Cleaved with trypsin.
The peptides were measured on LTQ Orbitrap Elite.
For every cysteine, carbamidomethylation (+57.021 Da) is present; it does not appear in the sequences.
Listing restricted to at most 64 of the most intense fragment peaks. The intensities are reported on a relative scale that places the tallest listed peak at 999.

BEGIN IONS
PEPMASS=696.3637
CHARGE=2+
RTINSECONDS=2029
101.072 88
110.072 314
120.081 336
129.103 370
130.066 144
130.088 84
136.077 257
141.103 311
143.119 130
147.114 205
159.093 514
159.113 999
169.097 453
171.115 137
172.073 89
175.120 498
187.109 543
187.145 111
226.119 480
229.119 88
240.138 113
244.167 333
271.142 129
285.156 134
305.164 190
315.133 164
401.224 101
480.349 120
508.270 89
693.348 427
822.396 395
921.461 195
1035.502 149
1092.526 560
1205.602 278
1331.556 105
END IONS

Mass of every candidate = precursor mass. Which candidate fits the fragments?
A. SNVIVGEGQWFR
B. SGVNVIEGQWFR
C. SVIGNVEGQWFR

Option C, SVIGNVEGQWFR.

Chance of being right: 99%
Identified fragments: 101.072 = immonium Q; 120.081 = immonium F; 143.119 = internal IG-CO; 159.093 = immonium W; 159.113 = a2; 169.097 = b2-H2O; 171.115 = internal IG; 172.073 = internal GN; 175.120 = y1; 187.109 = b2; 229.119 = internal VE; 271.142 = internal GNV; 285.156 = internal IGN; 305.164 = y2-NH3; 315.133 = internal EGQ; 508.270 = y3; 693.348 = y5; 822.396 = y6; 921.461 = y7; 1035.502 = y8; 1092.526 = y9; 1205.602 = y10